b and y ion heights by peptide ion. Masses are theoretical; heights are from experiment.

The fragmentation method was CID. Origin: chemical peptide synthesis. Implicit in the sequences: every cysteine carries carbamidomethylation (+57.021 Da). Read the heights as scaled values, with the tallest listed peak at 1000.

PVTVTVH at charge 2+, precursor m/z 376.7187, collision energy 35
156.077 (130) <y1>
197.128 (340) <b2>
255.145 (20) <y2>
298.176 (70) <b3>
328.192 (20) <y6^2+>
356.193 (70) <y3>
397.245 (10) <b4>
455.261 (70) <y4>
498.292 (10) <b5>
556.309 (1000) <y5>
597.361 (30) <b6>
655.377 (70) <y6>

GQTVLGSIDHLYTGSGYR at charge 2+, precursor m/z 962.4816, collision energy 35
287.135 (20) <b3>
338.182 (10) <y2>
386.203 (10) <b4>
395.204 (30) <y3>
482.236 (50) <y4>
499.287 (20) <b5>
539.257 (130) <y5>
556.309 (10) <b6>
640.305 (300) <y6>
641.315 (40) <y11^2+>
643.341 (30) <b7>
684.831 (40) <y12^2+>
693.357 (10) <b13^2+>
713.341 (150) <y13^2+>
721.867 (30) <b14^2+>
756.425 (20) <b8>
769.884 (310) <y14^2+>
803.368 (600) <y7>
819.418 (170) <y15^2+>
869.942 (280) <y16^2+>
871.452 (60) <b9>
916.452 (330) <y8>
933.971 (20) <y17^2+>
1008.511 (160) <b10>
1053.511 (630) <y9>
1121.595 (370) <b11>
1168.538 (730) <y10>
1281.622 (290) <y11>
1284.658 (260) <b12>
1368.654 (290) <y12>
1385.706 (90) <b13>
1425.676 (1000) <y13>
1442.727 (40) <b14>
1529.759 (40) <b15>
1538.760 (430) <y14>
1586.781 (10) <b16>
1637.828 (50) <y15>
1738.876 (30) <y16>
1749.844 (50) <b17>

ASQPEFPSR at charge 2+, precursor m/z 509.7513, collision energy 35
175.119 (10) <y1>
287.135 (80) <b3>
359.204 (150) <y3>
366.687 (50) <y6^2+>
430.717 (190) <y7^2+>
474.233 (20) <y8^2+>
635.315 (20) <y5>
660.299 (60) <b6>
732.367 (1000) <y6>

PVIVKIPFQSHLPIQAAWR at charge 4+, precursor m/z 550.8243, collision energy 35
175.119 (10) <y1>
197.128 (50) <b2>
310.213 (40) <b3>
316.169 (30) <y5^2+>
325.734 (20) <b6^2+>
361.198 (40) <y2>
372.711 (10) <y6^2+>
409.281 (40) <b4>
416.248 (50) <b11^3+>
421.238 (420) <y7^2+>
432.235 (90) <y3>
436.239 (20) <y11^3+>
447.794 (20) <b8^2+>
453.943 (50) <b12^3+>
477.780 (100) <y8^2+>
485.261 (90) <y12^3+>
486.294 (100) <b13^3+>
503.272 (250) <y4>
511.823 (40) <b9^2+>
517.612 (160) <y13^3+>
523.989 (250) <b14^3+>
537.376 (80) <b5>
566.675 (250) <b15^3+>
589.825 (20) <y10^2+>
590.354 (90) <b16^3+>
598.005 (90) <y15^3+>
614.033 (40) <b17^3+>
623.869 (250) <b11^2+>
631.331 (430) <y5>
650.460 (100) <b6>
653.854 (60) <y11^2+>
668.723 (1000) <y17^3+>
676.059 (20) <b18^3+>
680.411 (510) <b12^2+>
701.746 (180) <y18^3+>
727.389 (30) <y12^2+>
728.937 (20) <b13^2+>
744.415 (40) <y6>
775.915 (210) <y13^2+>
785.479 (170) <b14^2+>
832.457 (60) <y14^2+>
841.468 (150) <y7>
849.509 (20) <b15^2+>
885.027 (20) <b16^2+>
896.504 (50) <y15^2+>
920.546 (20) <b17^2+>
954.552 (10) <y8>

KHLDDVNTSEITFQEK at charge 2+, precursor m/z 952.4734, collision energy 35
379.245 (20) <b3>
404.214 (20) <y3>
494.272 (40) <b4>
551.282 (40) <y4>
609.299 (60) <b5>
652.330 (90) <y5>
708.367 (50) <b6>
765.414 (70) <y6>
814.899 (30) <b14^2+>
822.410 (40) <b7>
879.421 (120) <b15^2+>
888.426 (1000) <y15^2+>
894.457 (40) <y7>
923.458 (50) <b8>
981.489 (60) <y8>
1010.490 (20) <b9>
1082.536 (50) <y9>
1139.533 (70) <b10>
1196.579 (140) <y10>
1252.617 (120) <b11>
1295.648 (140) <y11>
1353.664 (60) <b12>
1410.675 (180) <y12>
1500.733 (60) <b13>
1525.702 (140) <y13>
1628.792 (40) <b14>
1638.786 (130) <y14>

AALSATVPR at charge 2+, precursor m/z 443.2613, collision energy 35
143.081 (50) <b2>
175.119 (30) <y1>
256.166 (260) <b3>
272.172 (540) <y2>
315.682 (20) <y6^2+>
343.198 (290) <b4>
371.240 (360) <y3>
372.224 (970) <y7^2+>
407.743 (40) <y8^2+>
414.235 (550) <b5>
472.288 (1000) <y4>
515.282 (200) <b6>
543.325 (460) <y5>
614.351 (250) <b7>
630.357 (800) <y6>
711.404 (20) <b8>
743.441 (250) <y7>

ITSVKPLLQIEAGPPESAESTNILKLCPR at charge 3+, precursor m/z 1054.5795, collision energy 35
401.239 (10) <b4>
432.202 (50) <y3>
450.278 (10) <y7^2+>
529.334 (20) <b5>
545.286 (50) <y4>
601.340 (30) <y10^2+>
611.874 (10) <b11^2+>
626.387 (10) <b6>
665.861 (10) <y11^2+>
673.381 (60) <y5>
701.380 (20) <y12^2+>
739.471 (30) <b7>
744.896 (30) <y13^2+>
786.465 (80) <y6>
809.417 (10) <y14^2+>
837.477 (10) <b16^2+>
852.555 (50) <b8>
857.943 (20) <y15^2+>
880.993 (20) <b17^2+>
899.549 (50) <y7>
906.470 (380) <y16^2+>
916.512 (20) <b18^2+>
934.980 (250) <y17^2+>
970.499 (170) <y18^2+>
980.614 (60) <b9>
1013.592 (60) <y8>
1024.549 (50) <b20^2+>
1035.020 (120) <y19^2+>
1091.562 (80) <y20^2+>
1093.698 (30) <b10>
1114.640 (40) <y9>
1155.592 (100) <y21^2+>
1188.636 (40) <b23^2+>
1201.672 (60) <y10>
1212.134 (80) <y22^2+>
1222.741 (50) <b11>
1245.178 (20) <b24^2+>
1268.676 (30) <y23^2+>
1293.778 (80) <b12>
1309.226 (70) <b25^2+>
1317.202 (1000) <y24^2+>
1330.715 (50) <y11>
1350.799 (100) <b13>
1365.768 (30) <b26^2+>
1381.250 (120) <y25^2+>
1401.752 (30) <y12>
1430.784 (10) <y26^2+>
1445.783 (30) <b27^2+>
1447.852 (10) <b14>
1474.300 (40) <y27^2+>
1488.784 (30) <y13>
1524.823 (10) <y28^2+>
1714.879 (30) <y15>
1811.932 (30) <y16>
1868.953 (20) <y17>
1939.991 (10) <y18>
1961.059 (10) <b19>

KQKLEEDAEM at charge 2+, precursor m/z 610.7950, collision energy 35
257.161 (40) <b2>
279.101 (40) <y2>
350.138 (40) <y3>
378.716 (30) <b6^2+>
385.256 (60) <b3>
436.230 (60) <b7^2+>
465.165 (30) <y4>
471.748 (80) <b8^2+>
482.718 (40) <y8^2+>
498.340 (110) <b4>
536.269 (1000) <b9^2+>
594.208 (80) <y5>
627.382 (170) <b5>
723.250 (60) <y6>
756.425 (190) <b6>
836.334 (50) <y7>
871.452 (280) <b7>
942.489 (360) <b8>
964.429 (120) <y8>
1071.532 (170) <b9>
1092.488 (150) <y9>

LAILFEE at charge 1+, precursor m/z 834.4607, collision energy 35
277.103 (110) <y2>
298.213 (190) <b3>
411.297 (200) <b4>
424.171 (160) <y3>
537.255 (290) <y4>
558.365 (710) <b5>
650.340 (270) <y5>
687.408 (1000) <b6>
721.377 (30) <y6>

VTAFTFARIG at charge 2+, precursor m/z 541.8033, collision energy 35
189.123 (103) <y2>
201.123 (128) <b2>
272.160 (38) <b3>
282.169 (13) <y5^2+>
345.224 (256) <y3>
406.227 (51) <y7^2+>
416.262 (321) <y4>
419.229 (231) <b4>
441.745 (64) <y8^2+>
447.745 (1000) <b8^2+>
492.269 (128) <y9^2+>
504.287 (692) <b9^2+>
520.277 (346) <b5>
563.330 (526) <y5>
664.378 (641) <y6>
667.345 (167) <b6>
738.382 (115) <b7>
811.446 (346) <y7>
882.483 (615) <y8>
894.483 (551) <b8>
983.531 (38) <y9>